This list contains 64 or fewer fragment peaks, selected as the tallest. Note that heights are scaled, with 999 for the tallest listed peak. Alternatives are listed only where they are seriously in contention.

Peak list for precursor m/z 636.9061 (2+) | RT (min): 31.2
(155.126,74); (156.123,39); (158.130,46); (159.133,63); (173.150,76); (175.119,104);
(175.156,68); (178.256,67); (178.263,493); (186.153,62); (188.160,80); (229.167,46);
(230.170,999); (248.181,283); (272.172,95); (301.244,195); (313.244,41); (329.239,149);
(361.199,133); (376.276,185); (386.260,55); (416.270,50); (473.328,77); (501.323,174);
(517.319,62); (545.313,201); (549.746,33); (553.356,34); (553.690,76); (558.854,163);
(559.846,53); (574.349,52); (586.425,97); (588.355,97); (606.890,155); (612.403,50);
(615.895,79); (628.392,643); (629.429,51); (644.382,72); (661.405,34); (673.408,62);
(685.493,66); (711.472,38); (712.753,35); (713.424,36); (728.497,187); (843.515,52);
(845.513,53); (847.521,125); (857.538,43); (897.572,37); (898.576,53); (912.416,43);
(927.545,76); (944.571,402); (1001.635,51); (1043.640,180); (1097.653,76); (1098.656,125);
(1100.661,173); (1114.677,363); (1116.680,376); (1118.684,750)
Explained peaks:
175.119 → y1
230.170 → cleaved tag
272.172 → y2
301.244 → a1
329.239 → b1
416.270 → b2
501.323 → b5²⁺
517.319 → a3
545.313 → b3
612.403 → y3-NH3
628.392 → parent-NH3²⁺
629.429 → y3
644.382 → b4
673.408 → int SEVK(tmt)
711.472 → y4-NH3
728.497 → y4
857.538 → y5
927.545 → y6-NH3
944.571 → y6
1001.635 → b5
First choice: (tmt)-VSEVK(tmt)PR
Est. probability: 0.99
Precursor error: +0.7 ppm
Share of listed intensity explained: 41%
Cleavages seen: 6 of 6
From protein: DNA replication licensing factor MCM7 (Mcm7, A0A8C2MVH8)
Species: Cricetulus griseus

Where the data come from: Origin (species): Cricetulus griseus. Conditions of this sample: tmt channels: CHO-K1-IgG cells, CHL-YN-IgG cells, lung tissue (triplicates); fraction: 12. Cleavage enzyme: trypsin. Instrument: Orbitrap Fusion Lumos, HCD.